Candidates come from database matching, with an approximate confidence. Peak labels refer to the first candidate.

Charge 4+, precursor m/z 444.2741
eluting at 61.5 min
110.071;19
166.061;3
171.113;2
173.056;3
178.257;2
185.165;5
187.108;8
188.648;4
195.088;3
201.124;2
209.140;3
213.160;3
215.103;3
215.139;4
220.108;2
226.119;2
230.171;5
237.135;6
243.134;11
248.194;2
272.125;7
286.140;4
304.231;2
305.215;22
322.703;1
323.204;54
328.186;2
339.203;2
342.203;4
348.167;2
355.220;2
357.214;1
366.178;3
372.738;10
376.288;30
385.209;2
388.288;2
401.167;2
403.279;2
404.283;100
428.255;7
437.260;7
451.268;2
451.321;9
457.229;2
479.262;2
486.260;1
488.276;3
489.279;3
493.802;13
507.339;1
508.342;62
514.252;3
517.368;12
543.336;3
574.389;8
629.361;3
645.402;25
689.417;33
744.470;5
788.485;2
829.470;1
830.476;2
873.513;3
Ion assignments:
imm H: 110.07
internal-LG: 171.11
internal-GD: 173.06
internal-VI-CO: 185.17
internal-DV-CO: 187.11
internal-HG: 195.09
internal-VH-CO: 209.14
internal-VI: 213.16
internal-DV: 215.10
internal-IE-CO: 215.14
internal-VH: 237.14
internal-IE: 243.13
internal-GDV: 272.13
internal-LGD: 286.14
intact tag: 305.22
y3^2+: 323.20
internal-DVI: 328.19
internal-VIE: 342.20
internal-EVH-H2O: 348.17
internal-EVH: 366.18
y4^2+: 372.74
a1: 376.29
internal-LGDV: 385.21
b1: 404.28
y5-H2O^2+: 428.26
y5^2+: 437.26
y1: 451.32
internal-DVIE: 457.23
internal-IEVH: 479.26
y6^2+: 493.80
y2: 508.34
b2: 517.37
y7^2+: 543.34
b3: 574.39
y9^2+: 629.36
y3: 645.40
b4: 689.42
y4: 744.47
b5: 788.49
y5: 873.51
Candidate peptides:
#1 (tmtpro)-VLGDVIEVHGK(tmtpro) - 99%
Elemental formula: C68[13C]14H138N16[15N]4O22
Calculated monoisotopic mass: 1773.0646 Da
Precursor error: +1.5 ppm
Bonds covered: 10 of 10
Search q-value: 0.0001
Protein: Alpha-crystallin B chain (Cryab, P23927)

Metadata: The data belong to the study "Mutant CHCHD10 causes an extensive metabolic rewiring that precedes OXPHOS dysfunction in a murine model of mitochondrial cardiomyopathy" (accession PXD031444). The sample analysed here came from Mus musculus. Recorded for this sample: material: heart. Proteins were cut into peptides with trypsin. Peptides were fragmented with HCD and the spectra were recorded on Orbitrap Fusion Lumos.